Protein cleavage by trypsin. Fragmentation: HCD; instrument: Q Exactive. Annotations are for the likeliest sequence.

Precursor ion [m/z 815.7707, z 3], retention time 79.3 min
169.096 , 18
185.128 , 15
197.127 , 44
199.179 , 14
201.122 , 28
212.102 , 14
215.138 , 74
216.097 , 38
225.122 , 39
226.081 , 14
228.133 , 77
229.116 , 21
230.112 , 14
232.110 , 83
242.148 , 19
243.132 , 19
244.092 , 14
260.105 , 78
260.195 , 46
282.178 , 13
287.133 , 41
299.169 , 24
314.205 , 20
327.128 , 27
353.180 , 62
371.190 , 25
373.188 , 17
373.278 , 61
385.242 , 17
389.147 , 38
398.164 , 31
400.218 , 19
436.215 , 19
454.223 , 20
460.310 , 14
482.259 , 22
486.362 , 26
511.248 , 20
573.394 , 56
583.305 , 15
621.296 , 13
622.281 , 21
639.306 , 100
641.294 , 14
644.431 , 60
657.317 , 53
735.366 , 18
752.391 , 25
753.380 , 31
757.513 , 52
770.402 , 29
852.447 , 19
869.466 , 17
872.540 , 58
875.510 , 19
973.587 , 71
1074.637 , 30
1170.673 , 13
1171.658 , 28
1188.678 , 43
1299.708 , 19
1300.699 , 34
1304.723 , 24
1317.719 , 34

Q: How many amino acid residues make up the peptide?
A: Peptide length = 22 residues.

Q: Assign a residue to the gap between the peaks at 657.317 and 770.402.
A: Observed 113.085, residue mass 113.084, matched to leucine or isoleucine (L/I).

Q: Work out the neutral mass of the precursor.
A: Using (m/z − 1.00728) × 3, the mass is 2444.290 Da.

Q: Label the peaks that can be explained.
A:
- y2, 260.195
- y3, 373.278
- y4, 486.362
- y5, 573.394
- y6, 644.431
- y7, 757.513
- y8, 872.540
- y9, 973.587
- y10, 1074.637
- y11, 1188.678
- y12, 1317.719
- b2, 243.132
- b3, 371.190
- b6, 657.317
- b7, 770.402
- b8, 869.466
- y6-NH3^2, 314.205
- y11-H2O, 1170.673
- y11-NH3, 1171.658
- y12-H2O, 1299.708
- y12-NH3, 1300.699
- b2-H2O, 225.122
- b3-H2O, 353.180
- b4-H2O, 454.223
- b6-H2O, 639.306
- b7-H2O, 752.391
- b7-NH3, 753.380
- b8-NH3, 852.447
- a2, 215.138
- internal AL, 185.128
- internal SI, 201.122
- internal QT-H2O, 212.102
- internal TN, 216.097
- internal EN-H2O, 226.081
- internal VE, 229.116
- internal QT, 230.112
- internal VC(cam)-CO, 232.110
- internal LQ, 242.148
- internal EN, 244.092
- internal VC(cam), 260.105
- internal TNA, 287.133
- internal NAL, 299.169
- internal LVC(cam), 373.188
- internal LASI, 385.242
- internal C(cam)VE, 389.147
- internal TNAL, 400.218

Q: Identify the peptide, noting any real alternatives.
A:
#1 ELQTNALVC(cam)VENTTDLASILIK (0.99)